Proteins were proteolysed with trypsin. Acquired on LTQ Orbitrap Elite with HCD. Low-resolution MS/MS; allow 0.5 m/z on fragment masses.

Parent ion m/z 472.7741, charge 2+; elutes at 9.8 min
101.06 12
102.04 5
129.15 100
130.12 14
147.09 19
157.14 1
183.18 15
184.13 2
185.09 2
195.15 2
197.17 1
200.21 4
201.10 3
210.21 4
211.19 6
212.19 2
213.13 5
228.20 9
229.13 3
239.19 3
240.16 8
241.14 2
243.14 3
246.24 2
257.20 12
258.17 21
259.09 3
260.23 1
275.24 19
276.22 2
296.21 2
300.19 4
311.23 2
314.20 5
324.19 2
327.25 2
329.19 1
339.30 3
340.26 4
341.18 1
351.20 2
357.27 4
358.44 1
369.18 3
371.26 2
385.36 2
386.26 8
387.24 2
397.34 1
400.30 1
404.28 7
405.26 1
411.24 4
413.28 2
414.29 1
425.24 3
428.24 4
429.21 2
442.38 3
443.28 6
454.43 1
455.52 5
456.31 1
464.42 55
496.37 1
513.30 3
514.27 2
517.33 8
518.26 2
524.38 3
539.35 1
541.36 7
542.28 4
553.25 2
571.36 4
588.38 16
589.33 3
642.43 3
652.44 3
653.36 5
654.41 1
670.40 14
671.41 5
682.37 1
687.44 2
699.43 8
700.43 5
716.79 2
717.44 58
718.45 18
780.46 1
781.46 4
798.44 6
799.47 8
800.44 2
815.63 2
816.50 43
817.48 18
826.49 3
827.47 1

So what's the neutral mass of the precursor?
Using (m/z − 1.00728) × 2, the mass is 943.534 Da.

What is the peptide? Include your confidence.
{"KVEALEQK": "confident, 99%"}

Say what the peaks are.
129.15 y1-18, 717.44 y6, 816.50 y7, 258.17 y2-17, 147.09 y1, 275.24 y2, 817.48 y7 13C, 718.45 y6 13C, 588.38 y5, 670.40 b6, 101.06 a1, 257.20 y2-18, 228.20 b2, 699.43 y6-18, 799.47 y7-17, 386.26 y3-18, 517.33 y4, 404.28 y3, 541.36 b5, 211.19 b2-17, 671.41 b6 13C, 653.36 b6-17, 357.27 b3, 428.24 b4, 210.21 b2-18, 571.36 y5-17, 781.46 b7-17, 200.21 a2, 340.26 b3-17, 411.24 b4-17, 589.33 y5 13C, 339.30 b3-18, 642.43 a6, 524.38 b5-17, 652.44 b6-18, 800.44 y7-17 13C, 518.26 y4 13C, 405.26 y3 13C, 654.41 b6-17 13C, 358.44 b3 13C

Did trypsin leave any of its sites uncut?
1 missed: after K1.

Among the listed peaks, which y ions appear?
y1, y2, y3, y4, y5, y6 and y7.

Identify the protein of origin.
Ribonuclease Y (rny, B8I762, Ruminiclostridium cellulolyticum), residues 110 to 117.